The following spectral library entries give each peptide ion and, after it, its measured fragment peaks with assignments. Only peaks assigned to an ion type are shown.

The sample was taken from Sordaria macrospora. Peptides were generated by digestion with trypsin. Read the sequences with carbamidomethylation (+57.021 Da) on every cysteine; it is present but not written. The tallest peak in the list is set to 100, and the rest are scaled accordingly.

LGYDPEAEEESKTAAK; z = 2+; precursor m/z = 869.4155
129.102	7	y(1)-H2O
130.086	3	y(1)-NH3
136.075	35	imm Y
143.118	3	a(2)
147.113	6	y(1)
171.113	9	b(2)
193.097	3	int GY-CO
199.108	5	int PE-CO
201.087	4	int EA
218.149	8	y(2)
221.092	4	int GY
227.102	14	int PE
279.098	13	int YD
289.187	7	y(3)
298.140	7	int PEA
334.176	9	b(3)
336.118	12	int GYD
342.130	3	int DPE
390.234	10	y(4)
427.184	2	int PEAE
449.203	39	b(4)
518.330	3	y(5)
532.269	2	y(10)^2
556.225	4	int PEAEE
596.793	3	y(11)^2
605.362	10	y(6)
636.309	8	y(12)-H2O^2
645.314	82	y(12)^2
675.298	5	b(6)
685.268	3	int PEAEEE
702.826	20	y(13)^2
734.402	9	y(7)
746.336	5	b(7)
775.353	2	y(14)-H2O^2
784.362	2	y(14)^2
812.865	7	y(15)^2
845.440	3	y(8)-H2O
860.416	14	prec-H2O^2
863.444	17	y(8)
974.487	4	y(9)-H2O
992.490	26	y(9)
1045.519	2	y(10)-H2O
1063.524	36	y(10)
1174.561	5	y(11)-H2O
1192.567	12	y(11)
1271.609	6	y(12)-H2O
1289.621	100	y(12)
1404.653	12	y(13)
Match confidence: almost certain

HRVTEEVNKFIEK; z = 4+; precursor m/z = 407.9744
120.081	36	imm F
129.102	63	y(1)-H2O
130.086	22	y(1)-NH3
147.113	25	y(1)
233.165	11	int FI-CO
238.639	2	b(4)-H2O^2
247.645	3	b(4)^2
258.144	22	y(2)-H2O
261.160	6	int FI
268.657	3	y(4)^2
276.155	18	y(2)
294.166	5	b(2)
312.166	12	b(5)^2
389.239	22	y(3)
476.277	3	b(4)-H2O
494.282	3	b(4)
536.307	27	y(4)
620.826	5	b(10)^2
623.327	10	b(5)
664.399	5	y(5)
724.369	6	a(6)
752.368	100	b(6)
823.440	4	a(7)
851.432	32	b(7)
965.482	21	b(8)
1076.549	7	b(9)-NH3
1222.642	39	b(10)-H2O
Match confidence: almost certain

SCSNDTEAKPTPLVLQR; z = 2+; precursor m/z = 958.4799
200.139	2	int AK
248.069	4	b(2)
303.175	2	y(2)
416.260	5	y(3)
477.136	1	int CSND
515.327	2	y(4)
564.171	6	b(5)
647.204	2	b(6)-H2O
665.214	2	b(6)
676.893	2	y(12)^2
725.465	11	y(6)
776.248	4	b(7)-H2O
777.236	1	b(7)-NH3
791.430	1	y(14)^2
794.260	4	b(7)
826.506	2	y(7)
834.950	4	y(15)^2
847.285	4	b(8)-H2O
848.266	2	b(8)-NH3
865.300	5	b(8)
905.545	2	y(8)-H2O
906.536	1	y(8)-NH3
923.565	100	y(8)
993.380	3	b(9)
1051.660	19	y(9)
1122.698	19	y(10)
1191.484	2	b(11)
1251.740	9	y(11)
1352.781	8	y(12)
1467.788	2	y(13)
1500.671	2	b(14)
1668.859	2	y(15)
Match confidence: almost certain

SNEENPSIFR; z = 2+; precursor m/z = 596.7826
84.045	3	imm E-H2O
86.097	3	imm L/I
87.056	3	imm N
102.055	5	imm E
174.087	4	a(2)
175.119	10	y(1)
184.071	2	b(2)-H2O
185.056	13	b(2)-NH3
202.082	35	b(2)
226.084	3	int NE-H2O
241.080	4	int EE-H2O
244.093	5	int NE
259.092	3	int EE
305.161	4	y(2)-NH3
310.180	4	y(5)^2
313.113	2	b(3)-H2O
314.097	14	b(3)-NH3
322.187	16	y(2)
331.124	12	b(3)
355.125	6	int NEE-H2O
373.136	5	int NEE
435.271	5	y(3)
443.139	4	b(4)-NH3
460.169	2	b(4)
522.303	9	y(4)
601.341	2	y(5)-H2O
602.324	4	y(5)-NH3
619.356	100	y(5)
716.367	4	y(6)-NH3
733.397	56	y(6)
844.425	3	y(7)-H2O
862.441	38	y(7)
973.469	5	y(8)-H2O
991.483	26	y(8)
Match confidence: almost certain

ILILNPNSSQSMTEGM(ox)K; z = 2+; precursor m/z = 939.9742
147.113	3	y(1)
199.180	30	a(2)
200.139	3	int LN-CO
212.102	4	int NP
227.175	82	b(2)
228.134	8	int LN
299.136	3	int PNS
340.259	46	b(3)
341.218	23	int ILN
351.169	4	y(3)
425.348	3	a(4)
453.342	6	b(4)
454.301	16	int LILN
550.362	4	b(5)-NH3
567.385	5	b(5)
581.259	5	y(5)
624.781	2	y(12)-CH4SO^2
656.775	12	y(12)^2
712.301	5	y(6)
713.797	3	y(13)^2
735.330	5	y(7)-CH4SO
799.334	12	y(7)
927.389	4	y(8)
950.416	4	y(9)-CH4SO
1037.451	5	y(10)-CH4SO
1083.439	2	y(10)-H2O
1101.450	15	y(10)
1215.494	8	y(11)
1248.551	74	y(12)-CH4SO
1294.536	9	y(12)-H2O
1312.547	100	y(12)
1362.590	26	y(13)-CH4SO
1408.575	2	y(13)-H2O
1409.561	3	y(13)-NH3
1426.588	34	y(13)
1475.667	7	y(14)-CH4SO
1539.674	12	y(14)
1652.753	2	y(15)
Match confidence: highly likely